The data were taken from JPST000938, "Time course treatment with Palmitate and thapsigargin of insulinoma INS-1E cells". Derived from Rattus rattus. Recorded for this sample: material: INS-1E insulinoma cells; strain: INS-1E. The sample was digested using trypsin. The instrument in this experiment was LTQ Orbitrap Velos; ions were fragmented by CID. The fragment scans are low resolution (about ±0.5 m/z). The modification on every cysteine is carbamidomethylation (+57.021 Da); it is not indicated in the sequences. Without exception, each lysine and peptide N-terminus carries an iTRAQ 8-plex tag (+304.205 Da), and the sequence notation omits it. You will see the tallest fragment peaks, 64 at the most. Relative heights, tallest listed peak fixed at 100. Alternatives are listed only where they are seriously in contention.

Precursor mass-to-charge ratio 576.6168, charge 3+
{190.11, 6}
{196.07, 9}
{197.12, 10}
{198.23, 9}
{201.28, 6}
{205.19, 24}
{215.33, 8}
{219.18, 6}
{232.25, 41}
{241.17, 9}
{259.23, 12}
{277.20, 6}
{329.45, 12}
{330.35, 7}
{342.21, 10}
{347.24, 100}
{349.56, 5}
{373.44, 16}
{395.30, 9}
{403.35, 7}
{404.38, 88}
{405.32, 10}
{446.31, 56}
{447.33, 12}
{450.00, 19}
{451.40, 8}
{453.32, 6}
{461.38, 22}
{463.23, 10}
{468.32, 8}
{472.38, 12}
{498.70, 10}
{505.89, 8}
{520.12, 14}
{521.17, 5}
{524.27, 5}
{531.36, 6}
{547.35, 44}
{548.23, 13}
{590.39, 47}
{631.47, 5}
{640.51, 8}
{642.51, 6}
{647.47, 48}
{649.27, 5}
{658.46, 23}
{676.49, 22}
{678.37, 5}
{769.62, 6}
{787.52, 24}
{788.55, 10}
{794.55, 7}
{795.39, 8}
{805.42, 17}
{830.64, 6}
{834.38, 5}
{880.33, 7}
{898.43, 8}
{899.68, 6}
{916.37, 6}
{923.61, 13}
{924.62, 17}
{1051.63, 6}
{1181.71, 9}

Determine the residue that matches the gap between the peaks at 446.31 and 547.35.
Between the peaks lies a gap of 101.04, matching threonine (T), for which the residue mass is 101.05.

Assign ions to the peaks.
y2 +GR (232.25) | y3 +D (347.24) | y4 +V (446.31) | y5 +T (547.35) | y6 +E (676.49) | y7 +E (805.42) | y7++ (403.35) | b1 +V (404.38) | b2 +G (461.38) | b3 +E (590.39) | b4 +G (647.47) | b5 +F (794.55) | b6 +E (923.61) | b8 +EE (1181.71) | b6-H2O++ (453.32) | b1 iso1 (405.32) | y4 iso1 (447.33) | y5 iso1 (548.23)

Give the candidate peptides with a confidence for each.
VGEGFEEETVDGR
Posterior probability: 0.99
Not ruled out: -